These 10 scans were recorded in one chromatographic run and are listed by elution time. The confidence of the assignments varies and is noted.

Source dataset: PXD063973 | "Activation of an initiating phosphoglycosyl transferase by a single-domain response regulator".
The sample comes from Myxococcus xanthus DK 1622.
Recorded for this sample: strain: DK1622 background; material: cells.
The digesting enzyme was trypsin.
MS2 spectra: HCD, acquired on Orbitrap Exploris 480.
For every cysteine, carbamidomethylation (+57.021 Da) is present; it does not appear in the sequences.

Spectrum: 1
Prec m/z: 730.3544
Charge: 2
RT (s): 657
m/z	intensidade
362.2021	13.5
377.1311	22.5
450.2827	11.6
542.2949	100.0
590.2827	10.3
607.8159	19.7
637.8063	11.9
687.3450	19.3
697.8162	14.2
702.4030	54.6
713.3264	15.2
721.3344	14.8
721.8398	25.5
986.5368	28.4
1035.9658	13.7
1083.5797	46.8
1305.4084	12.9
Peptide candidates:
1) MNMPPKEAQASQK	0.90
Source protein: Phosphoglucosamine mutase (glmM, A0AAE6G2B0); Location: 5-17; Order not shown by the fragments: M1-N2, P5-A10, S11-K13
Labelled peaks: 362.2021 -> y3, 377.1311 -> b3, 542.2949 -> y10++, 607.8159 -> y11++, 721.8398 -> prec-NH3++, 986.5368 -> y9, 1083.5797 -> y10

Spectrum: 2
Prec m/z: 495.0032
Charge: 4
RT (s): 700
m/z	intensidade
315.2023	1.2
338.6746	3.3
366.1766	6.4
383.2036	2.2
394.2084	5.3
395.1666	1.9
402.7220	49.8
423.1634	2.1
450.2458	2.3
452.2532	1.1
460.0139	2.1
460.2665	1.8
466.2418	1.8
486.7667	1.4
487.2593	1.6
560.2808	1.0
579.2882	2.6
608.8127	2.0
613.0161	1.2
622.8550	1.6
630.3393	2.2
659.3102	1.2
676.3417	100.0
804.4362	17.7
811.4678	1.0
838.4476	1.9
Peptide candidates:
1) RM[Oxidation]VINMGPSHPATHGTVR	0.55
2) RMVINM[Oxidation]GPSHPATHGTVR	0.05
3) anything else	0.40
Labelled peaks, taking the likeliest candidate: 608.8127 -> y12++, 630.3393 -> b5, 838.4476 -> y8

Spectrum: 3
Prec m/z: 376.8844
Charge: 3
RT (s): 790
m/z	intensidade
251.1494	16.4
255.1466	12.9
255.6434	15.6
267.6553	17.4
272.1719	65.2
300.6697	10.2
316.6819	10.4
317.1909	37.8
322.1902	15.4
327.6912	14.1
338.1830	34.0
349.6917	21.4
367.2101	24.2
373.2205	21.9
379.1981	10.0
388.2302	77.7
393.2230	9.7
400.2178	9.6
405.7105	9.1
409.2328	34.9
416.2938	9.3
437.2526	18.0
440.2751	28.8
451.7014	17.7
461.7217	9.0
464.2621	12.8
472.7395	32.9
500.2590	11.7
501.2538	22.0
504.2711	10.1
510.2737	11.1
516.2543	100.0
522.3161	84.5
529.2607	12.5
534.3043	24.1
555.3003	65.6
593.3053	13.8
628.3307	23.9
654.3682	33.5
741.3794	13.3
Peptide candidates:
1) VEKGDVLAAAR	0.90
Source protein: Molybdenum cofactor biosynthesis protein C (moaC, Q1DAX9); Location: 37-47; Order not shown by the fragments: V1-D5, A9-R11
Labelled peaks: 317.1909 -> y3, 349.6917 -> y7-NH3++, 388.2302 -> y4, 529.2607 -> b5, 628.3307 -> b6

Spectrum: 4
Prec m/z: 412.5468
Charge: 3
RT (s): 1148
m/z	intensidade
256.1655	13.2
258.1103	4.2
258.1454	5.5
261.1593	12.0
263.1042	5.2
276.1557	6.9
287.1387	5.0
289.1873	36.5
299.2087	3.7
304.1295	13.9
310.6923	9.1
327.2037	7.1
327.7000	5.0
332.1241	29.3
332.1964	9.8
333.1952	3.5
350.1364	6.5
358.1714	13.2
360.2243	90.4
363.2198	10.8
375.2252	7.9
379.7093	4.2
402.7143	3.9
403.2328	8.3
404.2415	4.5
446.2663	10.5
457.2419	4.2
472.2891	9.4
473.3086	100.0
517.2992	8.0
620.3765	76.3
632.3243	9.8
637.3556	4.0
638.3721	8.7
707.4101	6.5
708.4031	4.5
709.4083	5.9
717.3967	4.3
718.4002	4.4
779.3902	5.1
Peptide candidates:
1) ASQAVFDAAVEK	0.90
Source protein: Isocitrate dehydrogenase [NADP] (icd, Q1D6J3); Location: 40-51; Order not shown by the fragments: A1-Q3, E11-K12
Labelled peaks: 258.1454 -> y2-H2O, 276.1557 -> y2, 287.1387 -> b3, 358.1714 -> b4, 375.2252 -> y3, 446.2663 -> y4, 457.2419 -> b5, 517.2992 -> y5, 632.3243 -> y6, 779.3902 -> y7
Further peaks fit a co-eluting peptide: DSFLAAAK [z=2] - 289.1873 -> y3, 350.1364 -> b3, 360.2243 -> y4, 473.3086 -> y5, 620.3765 -> y6, 707.4101 -> y7

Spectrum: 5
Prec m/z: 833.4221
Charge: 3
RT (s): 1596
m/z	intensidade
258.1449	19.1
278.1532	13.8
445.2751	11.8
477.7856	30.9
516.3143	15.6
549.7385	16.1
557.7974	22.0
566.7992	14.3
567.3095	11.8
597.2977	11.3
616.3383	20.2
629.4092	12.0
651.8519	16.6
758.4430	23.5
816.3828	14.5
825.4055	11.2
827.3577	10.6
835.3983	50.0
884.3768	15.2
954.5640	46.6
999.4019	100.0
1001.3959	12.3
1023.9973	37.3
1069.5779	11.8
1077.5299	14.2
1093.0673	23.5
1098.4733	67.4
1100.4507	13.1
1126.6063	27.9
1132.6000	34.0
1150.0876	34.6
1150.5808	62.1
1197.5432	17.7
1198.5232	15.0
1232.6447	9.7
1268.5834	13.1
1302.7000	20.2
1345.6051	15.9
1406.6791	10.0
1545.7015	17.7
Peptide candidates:
1) KLFAENLSATGVAVVNGDDTYASR	0.90
Source protein: UDP-N-acetylmuramoyl-L-alanyl-D-glutamate--2,6-diaminopimelate ligase (murE, Q1D0S5); Location: 221-244; Order not shown by the fragments: K1-G11, V14-N16, T20-R24
Labelled peaks: 557.7974 -> b11-H2O++, 566.7992 -> b11++, 597.2977 -> y5, 616.3383 -> b12++, 651.8519 -> b13++, 827.3577 -> y7, 884.3768 -> y8, 1132.6000 -> b11, 1302.7000 -> b13, 1406.6791 -> y14-NH3

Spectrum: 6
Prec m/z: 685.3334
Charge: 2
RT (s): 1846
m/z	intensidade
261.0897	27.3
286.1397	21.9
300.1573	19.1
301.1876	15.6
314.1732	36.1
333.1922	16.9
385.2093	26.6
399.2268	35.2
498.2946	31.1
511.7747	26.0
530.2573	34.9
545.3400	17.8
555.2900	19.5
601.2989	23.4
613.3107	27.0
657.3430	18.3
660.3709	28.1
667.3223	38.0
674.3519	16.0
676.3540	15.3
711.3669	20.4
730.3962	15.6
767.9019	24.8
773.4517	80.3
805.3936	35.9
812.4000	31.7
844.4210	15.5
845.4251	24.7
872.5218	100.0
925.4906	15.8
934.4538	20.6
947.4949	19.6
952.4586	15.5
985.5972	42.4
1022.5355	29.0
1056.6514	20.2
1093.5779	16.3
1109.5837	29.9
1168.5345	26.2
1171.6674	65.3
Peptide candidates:
1) MESPLQAGFFSR	0.90
Source protein: VWA domain-containing protein (MXAN_3786, Q1D5V5); Location: 170-181; Order not shown by the fragments: M1-E2, Q6-A7, G8-R12
Labelled peaks: 261.0897 -> b2, 511.7747 -> y9++, 555.2900 -> y10++, 613.3107 -> y5, 667.3223 -> y6-NH3, 812.4000 -> y7, 925.4906 -> y8, 1022.5355 -> y9, 1109.5837 -> y10

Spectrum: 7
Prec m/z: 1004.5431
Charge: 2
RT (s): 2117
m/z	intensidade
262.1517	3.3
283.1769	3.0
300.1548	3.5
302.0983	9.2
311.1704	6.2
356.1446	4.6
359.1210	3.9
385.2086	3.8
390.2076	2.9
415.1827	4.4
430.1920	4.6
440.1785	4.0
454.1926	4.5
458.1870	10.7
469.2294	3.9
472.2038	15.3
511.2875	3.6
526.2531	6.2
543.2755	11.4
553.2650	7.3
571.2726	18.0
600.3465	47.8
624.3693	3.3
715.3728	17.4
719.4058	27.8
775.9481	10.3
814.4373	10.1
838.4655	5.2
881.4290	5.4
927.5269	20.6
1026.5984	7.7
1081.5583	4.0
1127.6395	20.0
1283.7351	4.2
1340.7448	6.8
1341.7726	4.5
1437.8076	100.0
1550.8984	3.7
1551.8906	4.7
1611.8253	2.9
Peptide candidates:
1) GVDGELPGGVTVLVDPLQSR	0.99
Source protein: Uncharacterized protein (MXAN_0816, Q1DE44); Location: 86-105; Order not shown by the fragments: G1-E5, G9-V10, P16-L17, S19-R20
Labelled peaks: 262.1517 -> y2, 300.1548 -> internal GEL, 302.0983 -> internal DGE, 311.1704 -> internal PGGV, 390.2076 -> y3, 415.1827 -> internal DGEL, 430.1920 -> a5, 440.1785 -> b5-H2O, 458.1870 -> b5, 511.2875 -> internal PGGVTV, 543.2755 -> a6, 553.2650 -> b6-H2O, 571.2726 -> b6, 600.3465 -> y5, 715.3728 -> y6, 719.4058 -> y14++, 775.9481 -> y15++, 814.4373 -> y7, 881.4290 -> b10, 927.5269 -> y8, 1026.5984 -> y9, 1081.5583 -> b12, 1127.6395 -> y10, 1283.7351 -> y12, 1340.7448 -> y13, 1437.8076 -> y14, 1550.8984 -> y15, 1551.8906 -> y15 13C

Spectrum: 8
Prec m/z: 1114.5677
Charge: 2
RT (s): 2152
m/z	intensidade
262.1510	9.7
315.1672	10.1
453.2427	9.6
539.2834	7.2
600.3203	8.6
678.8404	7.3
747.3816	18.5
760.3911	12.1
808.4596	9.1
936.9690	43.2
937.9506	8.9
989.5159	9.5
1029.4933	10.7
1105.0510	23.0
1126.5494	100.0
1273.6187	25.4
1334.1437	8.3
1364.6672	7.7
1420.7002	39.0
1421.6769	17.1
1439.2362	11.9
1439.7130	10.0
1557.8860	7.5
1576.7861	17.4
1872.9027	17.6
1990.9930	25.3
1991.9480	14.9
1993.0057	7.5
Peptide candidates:
1) ELIPAGAGVFFPPGDSQALADR	0.90
Source protein: Glycosyl transferase, group 1 (MXAN_2992, Q1D822); Location: 284-305; Order not shown by the fragments: E1-I3, P4-A7, G8-V9, P13-D15, S16-R22
Labelled peaks: 453.2427 -> internal PAGAGV, 760.3911 -> y7, 808.4596 -> b9, 936.9690 -> y19++, 1029.4933 -> y10, 1126.5494 -> y11, 1273.6187 -> y12, 1420.7002 -> y13, 1576.7861 -> y15, 1872.9027 -> y19

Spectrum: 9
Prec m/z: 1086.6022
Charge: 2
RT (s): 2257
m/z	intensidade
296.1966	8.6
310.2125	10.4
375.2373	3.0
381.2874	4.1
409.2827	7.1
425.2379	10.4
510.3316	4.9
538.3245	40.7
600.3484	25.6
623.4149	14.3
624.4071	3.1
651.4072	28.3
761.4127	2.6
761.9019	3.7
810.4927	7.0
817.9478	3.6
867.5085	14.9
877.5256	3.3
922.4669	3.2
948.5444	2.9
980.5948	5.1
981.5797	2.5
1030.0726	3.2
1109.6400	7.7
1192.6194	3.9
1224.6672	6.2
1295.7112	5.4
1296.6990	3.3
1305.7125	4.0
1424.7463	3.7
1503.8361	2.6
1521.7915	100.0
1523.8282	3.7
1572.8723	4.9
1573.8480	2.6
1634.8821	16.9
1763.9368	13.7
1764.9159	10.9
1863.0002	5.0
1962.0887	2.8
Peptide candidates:
1) LPVVELPEADELGPIPGALSR	0.99
Source protein: FrgA protein (frgA, Q1DD83); Location: 705-725; Order not shown by the fragments: P14-I15, P16-A18, L19-R21
Labelled peaks: 296.1966 -> internal PVV, 310.2125 -> b3, 375.2373 -> y3, 381.2874 -> a4, 409.2827 -> b4, 510.3316 -> a5, 538.3245 -> b5, 600.3484 -> y6, 623.4149 -> a6, 651.4072 -> b6, 761.4127 -> y15++, 810.4927 -> y8, 817.9478 -> y16++, 867.5085 -> y9, 877.5256 -> b8, 948.5444 -> b9, 980.5948 -> y10, 1030.0726 -> y20++, 1109.6400 -> y11, 1192.6194 -> b11, 1224.6672 -> y12, 1295.7112 -> y13, 1305.7125 -> b12, 1424.7463 -> y14, 1521.7915 -> y15, 1572.8723 -> b15, 1634.8821 -> y16, 1763.9368 -> y17, 1863.0002 -> y18, 1962.0887 -> y19

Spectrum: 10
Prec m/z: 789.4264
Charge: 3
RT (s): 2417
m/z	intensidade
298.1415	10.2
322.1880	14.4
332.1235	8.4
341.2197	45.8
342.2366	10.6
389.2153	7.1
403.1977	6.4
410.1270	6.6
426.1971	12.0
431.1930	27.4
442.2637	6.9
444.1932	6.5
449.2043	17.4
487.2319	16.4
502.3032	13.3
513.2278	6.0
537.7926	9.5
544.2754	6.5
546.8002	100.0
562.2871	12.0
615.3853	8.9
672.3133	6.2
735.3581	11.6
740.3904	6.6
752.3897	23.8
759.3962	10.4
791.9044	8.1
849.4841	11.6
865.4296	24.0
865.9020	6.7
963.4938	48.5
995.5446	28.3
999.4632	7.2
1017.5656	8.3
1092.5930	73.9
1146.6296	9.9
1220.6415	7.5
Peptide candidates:
1) LLGFAIFSPAEQPPDEVLTPPK	0.90
Source protein: Acetyltransferase, GNAT family (MXAN_4594, Q1D3L1); Location: 243-264; Order not shown by the fragments: L1-A5, F7-S8, P9-A10, P14-L18, P20-K22
Labelled peaks: 298.1415 -> internal PAE, 341.2197 -> y3, 389.2153 -> internal LGFA, 403.1977 -> internal FSPA, 426.1971 -> internal PAEQ, 442.2637 -> y4, 502.3032 -> b5, 537.7926 -> y10-H2O++, 546.8002 -> y10++, 615.3853 -> b6, 759.3962 -> y14++, 849.4841 -> b8, 995.5446 -> y9, 1017.5656 -> b10, 1092.5930 -> y10, 1146.6296 -> b11, 1220.6415 -> y11